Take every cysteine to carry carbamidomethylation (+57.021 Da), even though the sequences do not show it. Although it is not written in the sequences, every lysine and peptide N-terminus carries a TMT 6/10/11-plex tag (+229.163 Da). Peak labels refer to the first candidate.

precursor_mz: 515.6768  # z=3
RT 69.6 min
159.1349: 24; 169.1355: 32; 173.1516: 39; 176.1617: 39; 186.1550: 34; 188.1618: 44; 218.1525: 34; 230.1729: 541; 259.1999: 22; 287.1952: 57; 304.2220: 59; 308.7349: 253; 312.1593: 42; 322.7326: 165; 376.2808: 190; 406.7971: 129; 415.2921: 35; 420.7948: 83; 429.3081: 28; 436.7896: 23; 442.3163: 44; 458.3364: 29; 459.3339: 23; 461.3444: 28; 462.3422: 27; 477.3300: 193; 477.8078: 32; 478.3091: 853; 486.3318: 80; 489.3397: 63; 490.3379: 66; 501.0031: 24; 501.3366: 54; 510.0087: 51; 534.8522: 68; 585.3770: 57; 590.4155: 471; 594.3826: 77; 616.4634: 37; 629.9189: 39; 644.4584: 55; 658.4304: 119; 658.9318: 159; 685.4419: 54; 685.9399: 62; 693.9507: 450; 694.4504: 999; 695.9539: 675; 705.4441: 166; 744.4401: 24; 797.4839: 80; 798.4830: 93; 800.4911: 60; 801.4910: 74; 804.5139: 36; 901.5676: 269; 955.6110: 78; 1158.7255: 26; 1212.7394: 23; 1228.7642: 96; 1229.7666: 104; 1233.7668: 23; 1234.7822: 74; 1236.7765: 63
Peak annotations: whole tag = 230.1729, a1 = 259.1999, b1 = 287.1952, int PVD = 312.1593, b2 2+ = 322.7326, y1 = 376.2808, b4 2+ = 420.7948, y2 = 477.3300, b5 2+ = 478.3091, b6 2+ = 534.8522, b7 2+ = 585.3770, y3 = 590.4155, a2 = 616.4634, y7 2+ = 629.9189, b2 = 644.4584, y4 = 705.4441, y5 = 804.5139, y6 = 901.5676, b5 = 955.6110
Possible sequences:
1. GKPVDLTK (very high, 99%)
Formula: C62[13C]12H128N13[15N]3O18
Matched intensity: 42%
Bonds covered: 7 of 7
Taxon: Desulfitobacterium hafniense
Neutral mass: 1544.009 Da

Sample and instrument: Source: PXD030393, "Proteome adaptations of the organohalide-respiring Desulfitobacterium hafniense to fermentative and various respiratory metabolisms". The origin of the sample is Desulfitobacterium hafniense DCB-2. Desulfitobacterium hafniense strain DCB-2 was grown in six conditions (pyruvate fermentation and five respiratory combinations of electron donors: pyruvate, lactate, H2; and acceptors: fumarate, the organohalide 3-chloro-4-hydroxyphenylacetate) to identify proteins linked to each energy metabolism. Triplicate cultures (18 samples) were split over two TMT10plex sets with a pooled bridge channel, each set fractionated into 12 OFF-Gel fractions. Sample details: strain: DCB-2; material: cells; extract: OFF-Gel peptide fraction; fraction: 11. For digestion, trypsin was used. The fragmentation method was HCD, and the measurements were made on Orbitrap Fusion Lumos.